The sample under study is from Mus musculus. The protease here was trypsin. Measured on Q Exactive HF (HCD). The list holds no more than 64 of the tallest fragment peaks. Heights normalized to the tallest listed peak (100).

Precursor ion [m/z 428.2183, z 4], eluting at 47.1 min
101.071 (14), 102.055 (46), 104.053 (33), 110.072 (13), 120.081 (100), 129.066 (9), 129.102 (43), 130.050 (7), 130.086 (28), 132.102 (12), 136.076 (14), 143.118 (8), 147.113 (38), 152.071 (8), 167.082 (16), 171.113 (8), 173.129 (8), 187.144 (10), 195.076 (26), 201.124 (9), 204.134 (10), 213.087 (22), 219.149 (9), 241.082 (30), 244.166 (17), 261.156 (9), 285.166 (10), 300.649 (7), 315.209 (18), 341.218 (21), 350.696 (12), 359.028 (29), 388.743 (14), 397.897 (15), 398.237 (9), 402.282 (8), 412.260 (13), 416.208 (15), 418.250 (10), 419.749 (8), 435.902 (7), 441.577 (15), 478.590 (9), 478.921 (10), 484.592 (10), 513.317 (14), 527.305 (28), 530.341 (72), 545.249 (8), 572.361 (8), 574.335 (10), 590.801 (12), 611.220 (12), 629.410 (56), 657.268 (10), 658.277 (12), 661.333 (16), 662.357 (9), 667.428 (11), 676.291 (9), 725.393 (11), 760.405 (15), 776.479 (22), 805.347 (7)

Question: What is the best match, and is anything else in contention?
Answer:
1. EEEMRQMFVQRVK: near certain

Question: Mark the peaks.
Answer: {"imm. Q": 101.071, "a1": 102.055, "imm. M": 104.053, "imm. F": 120.081, "y1-H2O": 129.102, "y1-NH3": 130.086, "y1": 147.113, "b2-H2O": 241.082, "int RQ": 285.166, "y5++": 315.209, "y6++": 388.743, "y9+++": 397.897, "y3": 402.282, "int MRQ": 416.208, "y10+++": 441.577, "y11+++": 484.592, "y4-NH3": 513.317, "y4": 530.341, "int EMRQ": 545.249, "y5": 629.410, "b5-H2O": 657.268, "y6": 776.479}

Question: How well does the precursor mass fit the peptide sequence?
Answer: Error in ppm: +3.0 (calculated m/z 428.2170).

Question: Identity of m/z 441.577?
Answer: The m/z 441.577 peak is y10+++, meaning the last 10 residues (MRQMFVQRVK), charge 3+.